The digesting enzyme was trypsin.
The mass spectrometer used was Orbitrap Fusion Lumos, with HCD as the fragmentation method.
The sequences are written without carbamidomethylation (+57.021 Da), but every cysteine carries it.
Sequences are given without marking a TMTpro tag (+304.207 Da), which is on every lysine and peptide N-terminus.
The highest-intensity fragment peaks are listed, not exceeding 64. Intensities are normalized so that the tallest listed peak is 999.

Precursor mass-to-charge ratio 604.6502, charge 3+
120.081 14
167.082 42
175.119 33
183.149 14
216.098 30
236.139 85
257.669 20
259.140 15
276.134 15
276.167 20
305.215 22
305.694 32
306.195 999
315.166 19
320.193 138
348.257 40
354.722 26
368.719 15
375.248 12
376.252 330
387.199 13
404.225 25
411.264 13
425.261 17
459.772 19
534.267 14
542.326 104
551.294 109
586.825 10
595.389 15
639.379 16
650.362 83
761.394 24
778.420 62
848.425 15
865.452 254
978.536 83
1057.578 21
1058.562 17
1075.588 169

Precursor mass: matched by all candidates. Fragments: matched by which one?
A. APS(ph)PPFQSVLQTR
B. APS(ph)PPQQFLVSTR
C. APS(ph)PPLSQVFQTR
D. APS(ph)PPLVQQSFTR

C: APS(ph)PPLSQVFQTR.

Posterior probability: 0.99
Identified fragments: y1 (175.119) | y2 (276.167) | y3 (404.225) | y4 (551.294) | y5 (650.362) | y6 (778.420) | y7 (865.452) | y8 (978.536) | y9 (1075.588) | y10(2+) (586.825) | b1 (376.252) | y2-NH3 (259.140) | y3-NH3 (387.199) | y4-NH3 (534.267) | y6-NH3 (761.394) | y7-NH3 (848.425) | y9-H2O (1057.578) | y9-NH3 (1058.562) | b3-H3PO4 (542.326) | b4-H3PO4 (639.379) | a1 (348.257) | internal SQ (216.098) | internal FQ (276.134) | internal SQV (315.166) | F immonium (120.081) | intact tag (305.215)